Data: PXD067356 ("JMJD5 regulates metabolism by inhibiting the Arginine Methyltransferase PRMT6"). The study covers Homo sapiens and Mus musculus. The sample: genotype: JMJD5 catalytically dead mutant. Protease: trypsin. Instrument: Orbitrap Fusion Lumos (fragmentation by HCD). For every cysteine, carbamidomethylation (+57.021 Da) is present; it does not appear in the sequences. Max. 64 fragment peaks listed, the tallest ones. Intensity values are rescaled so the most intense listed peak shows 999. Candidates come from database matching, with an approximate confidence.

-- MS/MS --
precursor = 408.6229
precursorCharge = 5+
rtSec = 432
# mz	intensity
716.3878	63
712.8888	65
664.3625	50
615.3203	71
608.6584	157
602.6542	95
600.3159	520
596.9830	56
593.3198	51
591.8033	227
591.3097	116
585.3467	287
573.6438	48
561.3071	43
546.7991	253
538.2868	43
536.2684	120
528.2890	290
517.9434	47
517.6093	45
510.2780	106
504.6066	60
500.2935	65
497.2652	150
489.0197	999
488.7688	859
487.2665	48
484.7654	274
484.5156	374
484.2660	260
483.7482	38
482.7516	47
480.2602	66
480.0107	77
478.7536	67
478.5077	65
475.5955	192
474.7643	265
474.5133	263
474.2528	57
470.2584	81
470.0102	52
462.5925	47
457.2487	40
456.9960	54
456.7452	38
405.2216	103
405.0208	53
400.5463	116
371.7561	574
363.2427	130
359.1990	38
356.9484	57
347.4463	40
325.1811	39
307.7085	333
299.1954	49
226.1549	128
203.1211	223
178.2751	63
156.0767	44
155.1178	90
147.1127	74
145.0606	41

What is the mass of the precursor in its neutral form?
That works out to 2038.078 Da: (m/z − 1.00728) × 5.

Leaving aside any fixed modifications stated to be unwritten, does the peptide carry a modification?
No reportable modification.

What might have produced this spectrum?
SGGRLGSPKPERQRGQNSK
Match confidence: 0.99

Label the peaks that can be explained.
- 145.0606: b2
- 147.1127: y1
- 325.1811: y8(3+)
- 400.5463: y10(3+)
- 405.0208: p-H2O(5+)
- 405.2216: p-NH3(5+)
- 475.5955: y12(3+)
- 478.7536: y8-NH3(2+)
- 487.2665: y8(2+)
- 500.2935: a6
- 504.6066: y13(3+)
- 510.2780: b6-H2O
- 528.2890: b6
- 561.3071: y15(3+)
- 591.3097: y10-H2O(2+)
- 591.8033: y10-NH3(2+)
- 600.3159: y10(2+)
- 602.6542: b17(3+)
- 615.3203: b7
- 664.3625: y11(2+)
- 712.8888: y12(2+)

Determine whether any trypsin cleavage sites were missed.
The peptide has 3, after R4, R12 and R14.